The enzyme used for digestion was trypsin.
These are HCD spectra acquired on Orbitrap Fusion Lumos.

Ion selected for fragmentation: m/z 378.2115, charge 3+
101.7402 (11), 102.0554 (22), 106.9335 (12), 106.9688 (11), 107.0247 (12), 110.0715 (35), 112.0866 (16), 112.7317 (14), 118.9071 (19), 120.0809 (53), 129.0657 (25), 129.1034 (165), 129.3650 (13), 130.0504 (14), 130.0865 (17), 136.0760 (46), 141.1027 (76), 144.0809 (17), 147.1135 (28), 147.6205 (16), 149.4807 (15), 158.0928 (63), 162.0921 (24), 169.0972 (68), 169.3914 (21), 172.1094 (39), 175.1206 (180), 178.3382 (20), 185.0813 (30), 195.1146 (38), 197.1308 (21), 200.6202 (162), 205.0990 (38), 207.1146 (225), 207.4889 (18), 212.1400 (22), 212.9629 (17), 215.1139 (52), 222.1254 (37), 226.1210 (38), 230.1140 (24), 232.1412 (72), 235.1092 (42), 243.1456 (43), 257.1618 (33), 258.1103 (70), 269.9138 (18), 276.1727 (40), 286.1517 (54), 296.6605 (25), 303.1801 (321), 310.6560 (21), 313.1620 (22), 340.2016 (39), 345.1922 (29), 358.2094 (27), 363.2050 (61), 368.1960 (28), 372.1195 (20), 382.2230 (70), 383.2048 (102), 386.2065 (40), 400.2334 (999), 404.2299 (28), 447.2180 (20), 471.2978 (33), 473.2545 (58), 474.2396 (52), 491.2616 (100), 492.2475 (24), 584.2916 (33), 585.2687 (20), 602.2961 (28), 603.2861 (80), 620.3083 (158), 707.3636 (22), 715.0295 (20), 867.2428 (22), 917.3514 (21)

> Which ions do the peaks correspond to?
175.1206  y1
232.1412  y2
303.1801  y3
400.2334  y4
200.6202  y4^2
257.1618  y5^2
235.1092  b2
363.2050  b3
491.2616  b4
620.3083  b5
310.6560  b5^2
158.0928  y1-NH3
215.1139  y2-NH3
286.1517  y3-NH3
382.2230  y4-H2O
383.2048  y4-NH3
345.1922  b3-H2O
473.2545  b4-H2O
474.2396  b4-NH3
602.2961  b5-H2O
603.2861  b5-NH3
207.1146  a2
129.0657  int(AG)
141.1027  int(PA-CO)
169.0972  int(PA)
226.1210  int(PAG)
230.1140  int(QE-CO)
258.1103  int(QE)
276.1727  int(FK)
368.1960  int(KQE-H2O)
386.2065  int(KQE)
404.2299  int(FKQ)
102.0554  imm. E
112.0866  imm. R-NH3
120.0809  imm. F

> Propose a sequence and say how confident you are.
SFKQEIPAGR
Posterior probability: 99%

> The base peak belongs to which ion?
Ion: y4. m/z: 400.2334. Corresponds to the last 4 residues (PAGR), charge 1+.

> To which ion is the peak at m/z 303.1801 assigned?
At m/z 303.1801: y3, corresponding to the last 3 residues (AGR), charge 1+.

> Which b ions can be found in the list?
b2, b3, b4 and b5.

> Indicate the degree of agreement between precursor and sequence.
The error is +7.9 ppm relative to the theoretical m/z of 378.2085.